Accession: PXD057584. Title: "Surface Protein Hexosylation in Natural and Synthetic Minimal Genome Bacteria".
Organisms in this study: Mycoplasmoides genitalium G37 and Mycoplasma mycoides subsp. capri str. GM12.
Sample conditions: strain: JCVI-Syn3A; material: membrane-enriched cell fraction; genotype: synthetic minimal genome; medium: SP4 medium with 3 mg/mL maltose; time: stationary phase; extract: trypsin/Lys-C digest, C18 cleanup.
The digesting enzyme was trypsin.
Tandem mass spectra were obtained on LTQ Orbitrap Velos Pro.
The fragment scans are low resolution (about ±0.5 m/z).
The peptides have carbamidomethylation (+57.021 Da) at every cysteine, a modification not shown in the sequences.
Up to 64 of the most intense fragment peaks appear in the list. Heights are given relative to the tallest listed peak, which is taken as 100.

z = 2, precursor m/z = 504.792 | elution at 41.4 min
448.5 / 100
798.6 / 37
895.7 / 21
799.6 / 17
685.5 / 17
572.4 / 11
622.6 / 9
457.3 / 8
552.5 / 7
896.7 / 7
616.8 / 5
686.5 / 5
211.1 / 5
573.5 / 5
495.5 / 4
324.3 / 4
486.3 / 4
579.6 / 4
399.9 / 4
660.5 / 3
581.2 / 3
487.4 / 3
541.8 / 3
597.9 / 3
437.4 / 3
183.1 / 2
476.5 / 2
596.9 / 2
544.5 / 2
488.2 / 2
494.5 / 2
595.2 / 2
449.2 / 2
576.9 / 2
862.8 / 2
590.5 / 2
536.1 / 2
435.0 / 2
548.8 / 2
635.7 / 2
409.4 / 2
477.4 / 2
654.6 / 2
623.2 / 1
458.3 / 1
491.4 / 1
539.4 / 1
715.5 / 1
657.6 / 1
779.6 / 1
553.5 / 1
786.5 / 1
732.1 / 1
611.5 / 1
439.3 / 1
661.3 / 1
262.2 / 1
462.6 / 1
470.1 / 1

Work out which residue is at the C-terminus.
K = lysine.

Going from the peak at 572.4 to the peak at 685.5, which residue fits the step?
The peaks are 113.1 apart, matching leucine or isoleucine (L/I) with residue mass 113.1.

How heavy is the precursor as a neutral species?
It is 1007.569 Da, since (m/z − 1.00728) × 2 gives that value.

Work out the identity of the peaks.
y7++ at 448.5; y6 at 798.6; y7 at 895.7; y6 isotope at 799.6; y5 at 685.5; y4 at 572.4; y3 at 457.3; b5 at 552.5; y7 isotope at 896.7; y5 isotope at 686.5; y4 isotope at 573.5; b3 at 324.3; y6++ at 399.9; b4 at 437.4; y3 isotope at 458.3; b5 isotope at 553.5

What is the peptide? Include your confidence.
LPLIDYFK - 99%

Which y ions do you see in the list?
y3, y4, y5, y6 and y7.

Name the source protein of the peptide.
Adenylate kinase (adk, Q6MSP5, Mycoplasma mycoides), residues 178 to 185.